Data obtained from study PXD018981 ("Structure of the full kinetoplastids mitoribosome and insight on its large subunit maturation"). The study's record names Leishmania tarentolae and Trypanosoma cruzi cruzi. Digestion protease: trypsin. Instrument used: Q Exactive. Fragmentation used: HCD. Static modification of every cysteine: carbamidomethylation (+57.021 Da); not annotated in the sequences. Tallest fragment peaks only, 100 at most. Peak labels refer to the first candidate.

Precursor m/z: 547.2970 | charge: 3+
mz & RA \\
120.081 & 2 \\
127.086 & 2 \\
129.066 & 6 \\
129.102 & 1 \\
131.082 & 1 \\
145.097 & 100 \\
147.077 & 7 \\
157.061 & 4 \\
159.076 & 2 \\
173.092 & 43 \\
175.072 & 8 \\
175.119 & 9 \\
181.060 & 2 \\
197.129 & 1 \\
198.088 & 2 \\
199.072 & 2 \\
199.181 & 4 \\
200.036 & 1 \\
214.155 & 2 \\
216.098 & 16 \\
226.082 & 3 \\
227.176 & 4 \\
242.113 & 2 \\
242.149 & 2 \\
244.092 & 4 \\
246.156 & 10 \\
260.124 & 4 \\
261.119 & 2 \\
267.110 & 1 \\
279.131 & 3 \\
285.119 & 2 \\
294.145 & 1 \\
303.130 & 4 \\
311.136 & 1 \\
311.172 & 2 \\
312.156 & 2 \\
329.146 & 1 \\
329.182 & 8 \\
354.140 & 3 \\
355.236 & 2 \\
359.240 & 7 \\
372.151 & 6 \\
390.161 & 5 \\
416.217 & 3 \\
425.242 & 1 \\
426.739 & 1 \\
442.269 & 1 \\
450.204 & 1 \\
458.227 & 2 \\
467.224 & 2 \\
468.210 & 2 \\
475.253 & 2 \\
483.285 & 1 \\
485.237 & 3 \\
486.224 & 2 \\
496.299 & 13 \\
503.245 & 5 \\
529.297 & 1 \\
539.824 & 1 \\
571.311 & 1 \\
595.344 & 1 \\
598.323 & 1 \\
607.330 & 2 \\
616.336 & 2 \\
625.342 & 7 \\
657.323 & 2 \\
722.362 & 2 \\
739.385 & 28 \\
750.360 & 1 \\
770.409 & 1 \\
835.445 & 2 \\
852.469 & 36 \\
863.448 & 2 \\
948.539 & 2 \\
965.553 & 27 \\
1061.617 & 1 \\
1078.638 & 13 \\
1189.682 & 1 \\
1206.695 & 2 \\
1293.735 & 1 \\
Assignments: y1 = 175.119, y2 = 246.156, y3 = 359.240, y4 = 496.299, y5 = 625.342, y6 = 739.385, y7 = 852.469, y7++ = 426.739, y8 = 965.553, y8++ = 483.285, y9 = 1078.638, y9++ = 539.824, y10 = 1206.695, y11 = 1293.735, b2 = 173.092, b3 = 260.124, y5-H2O = 607.330, y6-NH3 = 722.362, y7-NH3 = 835.445, y9-NH3 = 1061.617, y10-NH3++ = 595.344, b3-H2O = 242.113, b4-H2O = 329.146, b7-H2O = 657.323, b8-H2O = 770.409, a2 = 145.097, internal-AS-CO = 131.082, internal-SS-CO = 147.077, internal-SS-H2O = 157.061, internal-AS = 159.076, internal-SS = 175.072, internal-SQ-H2O = 198.088, internal-LL-CO = 199.181, internal-QL-CO = 214.155, internal-SQ = 216.098, internal-NE-H2O = 226.082, internal-LL = 227.176, internal-QL = 242.149, internal-NE = 244.092, internal-EH = 267.110, internal-SSQ-H2O = 285.119, internal-SSQ = 303.130, internal-SQL-H2O = 311.172, internal-SQL = 329.182, internal-QLL = 355.236, internal-SSSQ = 390.161, internal-SSQL = 416.217, internal-SQLL = 442.269
Interpretation: TASSSQLLLNEHLAR
Certainty: 99%
Other possibilities: n/a
Mods: none; Elemental formula: C69H118N22O24; Precursor error: +0.1 ppm; Matched intensity: 86%; Cleavages seen: 13 of 14; Residues the ladder does not order: T1-A2